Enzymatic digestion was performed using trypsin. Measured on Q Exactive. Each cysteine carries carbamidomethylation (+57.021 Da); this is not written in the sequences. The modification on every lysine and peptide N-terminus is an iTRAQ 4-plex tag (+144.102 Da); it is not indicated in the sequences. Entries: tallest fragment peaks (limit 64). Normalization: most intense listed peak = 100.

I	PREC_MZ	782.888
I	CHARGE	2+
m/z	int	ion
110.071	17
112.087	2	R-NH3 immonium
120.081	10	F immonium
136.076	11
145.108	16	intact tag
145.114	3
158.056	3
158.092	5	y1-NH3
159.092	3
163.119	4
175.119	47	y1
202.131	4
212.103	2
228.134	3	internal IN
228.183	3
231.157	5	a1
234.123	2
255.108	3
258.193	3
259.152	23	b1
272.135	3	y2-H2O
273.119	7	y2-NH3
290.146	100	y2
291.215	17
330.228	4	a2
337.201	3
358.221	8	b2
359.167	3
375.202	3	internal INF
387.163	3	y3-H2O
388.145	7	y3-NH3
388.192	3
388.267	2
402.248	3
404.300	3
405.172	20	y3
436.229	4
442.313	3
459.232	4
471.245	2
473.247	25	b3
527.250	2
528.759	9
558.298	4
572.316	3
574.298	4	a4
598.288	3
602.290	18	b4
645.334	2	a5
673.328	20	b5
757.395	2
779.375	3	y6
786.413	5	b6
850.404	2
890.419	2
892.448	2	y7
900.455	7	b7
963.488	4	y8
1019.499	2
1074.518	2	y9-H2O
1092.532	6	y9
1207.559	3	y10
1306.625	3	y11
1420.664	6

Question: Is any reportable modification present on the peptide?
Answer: Yes, it bears deamidation on N10.

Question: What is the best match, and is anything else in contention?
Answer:
1. NVDEAINFIN[+0.9840]DR, 99%

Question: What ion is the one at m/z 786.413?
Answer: m/z 786.413 is labelled b6, which refers to the first 6 residues (NVDEAI), charge 1+.